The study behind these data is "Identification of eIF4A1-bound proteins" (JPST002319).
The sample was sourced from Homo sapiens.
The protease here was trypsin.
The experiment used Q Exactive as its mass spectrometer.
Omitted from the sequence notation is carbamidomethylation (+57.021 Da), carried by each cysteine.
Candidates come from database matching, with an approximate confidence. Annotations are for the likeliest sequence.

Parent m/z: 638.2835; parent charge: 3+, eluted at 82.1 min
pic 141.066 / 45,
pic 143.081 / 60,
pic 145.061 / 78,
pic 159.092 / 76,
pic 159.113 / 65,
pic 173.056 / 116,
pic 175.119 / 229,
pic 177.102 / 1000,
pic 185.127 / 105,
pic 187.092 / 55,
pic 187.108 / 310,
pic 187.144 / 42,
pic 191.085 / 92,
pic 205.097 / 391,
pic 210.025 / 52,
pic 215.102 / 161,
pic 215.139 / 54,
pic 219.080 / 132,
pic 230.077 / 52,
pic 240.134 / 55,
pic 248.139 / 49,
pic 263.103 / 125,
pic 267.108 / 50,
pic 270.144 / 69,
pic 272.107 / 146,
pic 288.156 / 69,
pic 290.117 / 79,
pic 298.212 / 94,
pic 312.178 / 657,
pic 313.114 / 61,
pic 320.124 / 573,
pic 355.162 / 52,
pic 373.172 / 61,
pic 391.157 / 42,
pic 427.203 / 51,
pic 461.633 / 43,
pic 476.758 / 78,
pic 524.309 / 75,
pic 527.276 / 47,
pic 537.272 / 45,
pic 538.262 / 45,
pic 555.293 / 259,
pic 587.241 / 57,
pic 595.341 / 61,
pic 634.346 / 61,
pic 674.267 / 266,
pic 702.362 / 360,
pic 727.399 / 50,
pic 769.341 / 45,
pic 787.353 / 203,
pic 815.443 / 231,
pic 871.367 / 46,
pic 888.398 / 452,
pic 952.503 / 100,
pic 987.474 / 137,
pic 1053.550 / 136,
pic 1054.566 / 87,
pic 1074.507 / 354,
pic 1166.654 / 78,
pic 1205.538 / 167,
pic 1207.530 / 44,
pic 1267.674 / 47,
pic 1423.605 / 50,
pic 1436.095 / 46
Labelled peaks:
175.119 y1 +R
312.178 y2 +H
427.203 y3 +D
587.241 y4 +C
674.267 y5 +S
787.353 y6 +L
888.398 y7 +T
987.474 y8 +V
1074.507 y9 +S
1205.538 y10 +M
1423.605 y12 +SM
205.097 b2 +GF
320.124 b3 +D
769.341 y6-H2O
871.367 y7-NH3
177.102 a2
159.113 internal SV-CO
187.108 internal SV
187.144 internal TL-CO
191.085 internal SM-CO
215.102 internal DV
215.139 internal TL
219.080 internal SM
263.103 internal FD
270.144 internal SVT-H2O
272.107 internal ASM-H2O
288.156 internal SVT
290.117 internal ASM
373.172 internal DVAS
Match: GFDVASMMSVTLSCDHR
Posterior probability: 99%
Close rivals: none found
Formula: C78H125N23O27S3 | Explained intensity: 67% | Bonds covered: 13 of 16 | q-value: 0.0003 | Source protein: Dihydrolipoyllysine-residue acetyltransferase component of pyruvate dehydrogenase complex, mitochondrial (DLAT, P10515) | Protein positions: 605-621 | Taxon: Homo sapiens | Observed mass: 1911.829 Da | Order not shown by the fragments: G1-F2, V4-A5, S6-M7